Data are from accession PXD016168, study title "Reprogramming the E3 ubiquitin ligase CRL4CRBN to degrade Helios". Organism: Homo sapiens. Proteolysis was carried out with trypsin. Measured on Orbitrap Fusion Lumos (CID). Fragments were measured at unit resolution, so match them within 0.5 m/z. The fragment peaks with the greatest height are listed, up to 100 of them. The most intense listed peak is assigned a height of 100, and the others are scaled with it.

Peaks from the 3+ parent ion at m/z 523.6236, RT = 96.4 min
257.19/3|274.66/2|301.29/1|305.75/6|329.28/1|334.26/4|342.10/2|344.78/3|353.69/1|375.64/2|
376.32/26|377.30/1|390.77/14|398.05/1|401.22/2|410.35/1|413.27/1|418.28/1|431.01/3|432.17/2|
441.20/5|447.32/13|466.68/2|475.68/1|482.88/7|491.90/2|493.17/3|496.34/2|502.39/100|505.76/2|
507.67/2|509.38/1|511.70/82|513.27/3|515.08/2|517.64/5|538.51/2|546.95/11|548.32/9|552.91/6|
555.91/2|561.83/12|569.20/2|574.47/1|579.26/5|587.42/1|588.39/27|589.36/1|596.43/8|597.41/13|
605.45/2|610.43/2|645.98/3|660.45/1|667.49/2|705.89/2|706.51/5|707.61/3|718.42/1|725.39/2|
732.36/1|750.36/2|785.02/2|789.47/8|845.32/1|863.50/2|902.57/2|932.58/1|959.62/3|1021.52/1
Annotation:
376.32  y1
447.32  y2
548.32  y3
706.51  y5
491.90  y7 2+
555.91  y8 2+
863.50  b7
511.70  b9 2+
561.83  b10 2+
597.41  b11 2+
546.95  y8-H2O 2+
596.43  y9-H2O 2+
342.10  b3-H2O
441.20  b4-H2O
569.20  b5-H2O
502.39  b9-H2O 2+
588.39  b11-H2O 2+
377.30  y1 13C
707.61  y5 13C
ID: EMVVQYISATAK(+229.16) [very strong]
Mods: a TMT 6/10/11-plex tag on K12; Formula: C67[13C]4H118N15[15N]O21S; Monoisotopic mass: 1567.8483 Da; Residues whose order the peaks leave open: E1-V4, Y6-I7, S8-A9